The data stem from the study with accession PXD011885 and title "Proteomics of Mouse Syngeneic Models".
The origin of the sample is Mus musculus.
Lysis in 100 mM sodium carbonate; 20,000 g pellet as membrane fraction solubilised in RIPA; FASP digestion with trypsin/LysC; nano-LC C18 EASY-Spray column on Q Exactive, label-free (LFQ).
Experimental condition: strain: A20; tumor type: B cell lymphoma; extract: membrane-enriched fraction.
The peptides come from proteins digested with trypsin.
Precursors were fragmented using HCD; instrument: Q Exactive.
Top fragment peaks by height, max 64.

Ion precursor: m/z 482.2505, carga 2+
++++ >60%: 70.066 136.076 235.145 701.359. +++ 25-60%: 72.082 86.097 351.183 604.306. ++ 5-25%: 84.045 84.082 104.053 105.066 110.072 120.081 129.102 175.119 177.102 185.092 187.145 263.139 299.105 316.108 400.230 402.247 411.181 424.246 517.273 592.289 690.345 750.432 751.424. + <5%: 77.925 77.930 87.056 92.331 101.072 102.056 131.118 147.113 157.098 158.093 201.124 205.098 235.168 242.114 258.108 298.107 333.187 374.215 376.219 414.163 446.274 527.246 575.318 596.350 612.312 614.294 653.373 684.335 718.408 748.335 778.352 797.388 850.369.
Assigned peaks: 70.066 -> imm(P), 72.082 -> imm(V), 86.097 -> imm(L/I), 87.056 -> imm(N), 136.076 -> imm(Y), 157.098 -> PS-CO internal, 158.093 -> y1-NH3, 175.119 -> y1, 185.092 -> PS internal, 235.145 -> a2, 263.139 -> b2, 351.183 -> y6++, 402.247 -> y3, 414.163 -> PSDN internal, 517.273 -> y4, 527.246 -> PSDNI internal, 604.306 -> y5, 684.335 -> y6-NH3, 701.359 -> y6
Candidate: VYPSDNIR (almost certain)
Chemical formula: C42H66N12O14; Calculated mass: 962.4821 Da; Precursor error: +4.5 ppm; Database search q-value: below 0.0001; Residues the ladder does not order: V1-Y2, N6-I7